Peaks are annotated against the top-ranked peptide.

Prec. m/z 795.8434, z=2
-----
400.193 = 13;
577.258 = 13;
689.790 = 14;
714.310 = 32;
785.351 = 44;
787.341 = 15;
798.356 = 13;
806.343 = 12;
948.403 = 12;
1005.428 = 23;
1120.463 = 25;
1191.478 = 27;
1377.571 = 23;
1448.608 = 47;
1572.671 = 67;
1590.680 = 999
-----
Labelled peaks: b4 at 400.19 | y5 at 577.26 | y6 at 714.31 | y7 at 785.35 | precursor-NH3 2+ at 787.34 | b8 at 806.34 | y8 at 948.40 | y9 at 1005.43 | y10 at 1120.46 | y11 at 1191.48 | y12 at 1377.57 | y13 at 1448.61 | precursor at 1590.68
Candidates:
1) AAAWADGYAHTDEGR [0.99]
Modifications: none; Elemental formula: C68H95N21O24; Explained intensity: 93%; Backbone bonds with an ion: 9 of 14; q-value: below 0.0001; Organism: Periconia digitata; Observed mass: 1589.672 Da; Residues whose order the peaks leave open: T11-R15

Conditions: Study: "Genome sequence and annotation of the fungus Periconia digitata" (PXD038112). Taxon: Periconia digitata. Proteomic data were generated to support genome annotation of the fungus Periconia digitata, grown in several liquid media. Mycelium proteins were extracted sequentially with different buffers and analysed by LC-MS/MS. Sample conditions: strain: Y3 (CNCM I-4278); material: mycelium. Enzyme: trypsin. Instrument = timsTOF Pro.